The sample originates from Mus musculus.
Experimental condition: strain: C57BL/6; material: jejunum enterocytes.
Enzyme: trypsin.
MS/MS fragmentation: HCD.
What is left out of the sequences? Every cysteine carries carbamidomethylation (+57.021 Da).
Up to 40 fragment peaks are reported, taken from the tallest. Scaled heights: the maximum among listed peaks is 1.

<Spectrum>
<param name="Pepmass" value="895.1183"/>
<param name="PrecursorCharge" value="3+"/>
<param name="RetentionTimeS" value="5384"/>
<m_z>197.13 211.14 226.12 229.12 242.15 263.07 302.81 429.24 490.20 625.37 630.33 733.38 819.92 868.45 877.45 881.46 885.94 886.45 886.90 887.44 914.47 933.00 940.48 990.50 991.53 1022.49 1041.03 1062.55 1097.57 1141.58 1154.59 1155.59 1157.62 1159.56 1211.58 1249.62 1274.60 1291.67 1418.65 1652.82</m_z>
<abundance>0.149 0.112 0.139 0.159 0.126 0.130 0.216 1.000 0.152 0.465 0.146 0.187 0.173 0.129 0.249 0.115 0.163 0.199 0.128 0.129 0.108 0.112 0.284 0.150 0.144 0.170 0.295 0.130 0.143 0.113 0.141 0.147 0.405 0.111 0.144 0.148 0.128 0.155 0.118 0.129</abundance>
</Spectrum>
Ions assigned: y4 = 429.24, y6 = 625.37, y8 = 940.48, y14 2+ = 819.92, y16 2+ = 933.00, y17 2+ = 990.50, y18 2+ = 1041.03, y19 2+ = 1097.57, y20 2+ = 1154.59, b2 = 229.12, b4 = 490.20, PV internal = 197.13, PQ internal = 226.12, LQ internal = 242.15, DM(+15.99) internal = 263.07
Suggested sequence: IDM(+15.99)NLTDLLGELQRDPW(+31.99)PVPQGK
How sure: 0.40
Alternatives: another sequence or form (confidence 0.60)
Precursor neutral mass: 2682.333 Da